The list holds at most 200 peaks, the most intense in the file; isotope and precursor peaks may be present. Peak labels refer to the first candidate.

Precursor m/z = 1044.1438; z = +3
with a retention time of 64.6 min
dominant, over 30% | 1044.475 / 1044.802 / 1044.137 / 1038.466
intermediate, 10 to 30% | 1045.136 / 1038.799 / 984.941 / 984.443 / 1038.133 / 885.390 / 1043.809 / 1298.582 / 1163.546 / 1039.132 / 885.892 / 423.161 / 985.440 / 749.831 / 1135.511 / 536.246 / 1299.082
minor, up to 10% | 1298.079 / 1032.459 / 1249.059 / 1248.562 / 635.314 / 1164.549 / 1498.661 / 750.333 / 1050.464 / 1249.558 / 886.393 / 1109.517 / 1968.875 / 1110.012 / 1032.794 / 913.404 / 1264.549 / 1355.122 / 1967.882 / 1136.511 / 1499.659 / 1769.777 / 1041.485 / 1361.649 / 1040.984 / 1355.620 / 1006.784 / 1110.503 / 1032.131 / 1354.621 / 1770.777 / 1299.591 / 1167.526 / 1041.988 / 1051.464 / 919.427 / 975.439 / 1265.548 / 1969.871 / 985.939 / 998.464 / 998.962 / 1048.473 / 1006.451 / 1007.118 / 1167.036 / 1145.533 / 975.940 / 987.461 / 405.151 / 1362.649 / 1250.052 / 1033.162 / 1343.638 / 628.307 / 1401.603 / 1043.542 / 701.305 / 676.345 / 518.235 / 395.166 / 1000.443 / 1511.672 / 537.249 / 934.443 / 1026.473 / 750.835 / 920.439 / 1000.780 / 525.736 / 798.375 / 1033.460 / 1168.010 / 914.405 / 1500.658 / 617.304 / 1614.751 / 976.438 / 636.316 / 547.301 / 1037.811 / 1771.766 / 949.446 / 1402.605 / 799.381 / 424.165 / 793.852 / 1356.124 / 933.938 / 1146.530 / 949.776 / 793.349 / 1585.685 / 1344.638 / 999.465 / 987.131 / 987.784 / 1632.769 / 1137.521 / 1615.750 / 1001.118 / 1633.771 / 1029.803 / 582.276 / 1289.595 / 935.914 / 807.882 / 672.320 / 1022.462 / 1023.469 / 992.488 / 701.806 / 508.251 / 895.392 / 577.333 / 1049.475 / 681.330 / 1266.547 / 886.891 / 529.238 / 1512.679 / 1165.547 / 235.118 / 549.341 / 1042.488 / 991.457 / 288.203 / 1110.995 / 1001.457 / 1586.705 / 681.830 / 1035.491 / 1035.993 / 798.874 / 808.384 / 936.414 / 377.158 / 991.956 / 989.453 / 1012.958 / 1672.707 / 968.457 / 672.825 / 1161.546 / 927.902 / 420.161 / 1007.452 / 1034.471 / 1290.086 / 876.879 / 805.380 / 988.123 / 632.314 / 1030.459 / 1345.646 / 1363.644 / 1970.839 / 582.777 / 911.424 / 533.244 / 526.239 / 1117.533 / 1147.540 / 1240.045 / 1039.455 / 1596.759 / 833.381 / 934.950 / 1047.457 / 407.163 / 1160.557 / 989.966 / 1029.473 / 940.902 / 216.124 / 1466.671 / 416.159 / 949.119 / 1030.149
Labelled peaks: {"235.118": "int PH", "288.203": "y2", "395.166": "a4", "405.151": "b4-H2O", "416.159": "int YDH", "423.161": "b4", "424.165": "b4 M+1", "508.251": "a5", "518.235": "b5-H2O", "525.736": "b9^2", "526.239": "b9^2 M+1", "529.238": "int YDHL", "536.246": "b5", "537.249": "b5 M+1", "547.301": "y4", "582.276": "b10^2", "582.777": "b10^2 M+1", "617.304": "b6-H2O", "635.314": "b6", "636.316": "b6 M+1", "672.320": "b12-H2O^2", "672.825": "b12-H2O^2 M+1", "676.345": "y5", "681.330": "b12^2", "681.830": "b12^2 M+1", "701.305": "y11^2", "701.806": "y11^2 M+1", "749.831": "y12^2", "750.333": "y12^2 M+1", "750.835": "y12^2 M+2", "793.349": "y13^2", "793.852": "y13^2 M+1", "798.375": "b7", "799.381": "b7 M+1", "805.380": "y6", "807.882": "b15-H2O^2", "808.384": "b15-H2O^2 M+1", "876.879": "y15-NH3^2", "885.390": "y15^2", "885.892": "y15^2 M+1", "886.393": "y15^2 M+2", "886.891": "y15^2 M+3", "895.392": "b8-H2O", "913.404": "b8", "914.405": "b8 M+1", "919.427": "y7", "933.938": "b17^2", "934.443": "b17^2 M+1", "934.950": "b17^2 M+2", "935.914": "y16^2", "936.414": "y16^2 M+1", "975.439": "y17-H2O^2", "975.940": "y17-H2O^2 M+1", "976.438": "y17-H2O^2 M+2", "984.443": "y17^2", "984.941": "y17^2 M+1", "985.440": "y17^2 M+2", "985.939": "y17^2 M+3", "987.131": "y26^3", "987.461": "y26^3 M+1", "989.453": "b18-H2O^2", "998.464": "b18^2", "998.962": "b18^2 M+1", "999.465": "b18^2 M+2", "1022.462": "a9", "1023.469": "a9 M+1", "1030.459": "y8-H2O", "1032.459": "b9-H2O", "1033.460": "b9-H2O M+1", "1034.471": "b9-H2O M+2", "1038.133": "parent-H2O^3", "1038.466": "parent-H2O^3 M+1", "1038.799": "parent-H2O^3 M+2", "1039.132": "parent-H2O^3 M+3", "1040.984": "y18^2", "1041.485": "y18^2 M+1", "1041.988": "y18^2 M+2", "1042.488": "y18^2 M+3", "1044.137": "parent^3", "1044.475": "parent^3 M+1", "1044.802": "parent^3 M+2", "1045.136": "parent^3 M+3", "1048.473": "y8", "1049.475": "y8 M+1", "1050.464": "b9", "1051.464": "b9 M+1", "1109.517": "y19^2", "1110.012": "y19^2 M+1", "1135.511": "y9", "1136.511": "y9 M+1", "1137.521": "y9 M+2", "1145.533": "b10-H2O", "1146.530": "b10-H2O M+1", "1147.540": "b10-H2O M+2", "1163.546": "b10", "1164.549": "b10 M+1", "1165.547": "b10 M+2", "1167.036": "y20^2", "1240.045": "y21-NH3^2", "1248.562": "y21^2", "1249.059": "y21^2 M+1", "1249.558": "y21^2 M+2", "1250.052": "y21^2 M+3", "1264.549": "y10", "1265.548": "y10 M+1", "1266.547": "y10 M+2", "1298.079": "y22^2", "1298.582": "y22^2 M+1", "1299.082": "y22^2 M+2", "1299.591": "y22^2 M+3", "1343.638": "b12-H2O", "1344.638": "b12-H2O M+1", "1345.646": "b12-H2O M+2", "1354.621": "y23^2", "1355.122": "y23^2 M+1", "1355.620": "y23^2 M+2", "1356.124": "y23^2 M+3", "1361.649": "b12", "1362.649": "b12 M+1", "1363.644": "b12 M+2", "1401.603": "y11", "1402.605": "y11 M+1", "1498.661": "y12", "1499.659": "y12 M+1", "1500.658": "y12 M+2", "1585.685": "y13", "1614.751": "b15-H2O", "1615.750": "b15-H2O M+1", "1632.769": "b15", "1633.771": "b15 M+1", "1672.707": "y14", "1769.777": "y15", "1770.777": "y15 M+1", "1771.766": "y15 M+2", "1967.882": "y17", "1968.875": "y17 M+1", "1969.871": "y17 M+2"}
Candidate: [+42.0106]-EGGHIVYDHLPTPSSPHESENEEC[+57.0215]VRI (possible, 55%) or anything else (possible, 45%)

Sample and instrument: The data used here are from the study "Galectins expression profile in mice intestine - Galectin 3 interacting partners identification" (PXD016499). The sample analysed here came from Mus musculus. Recorded for this sample: strain: C57BL/6; material: jejunum enterocytes. Protein digestion was performed with trypsin. Ion dissociation was performed by HCD.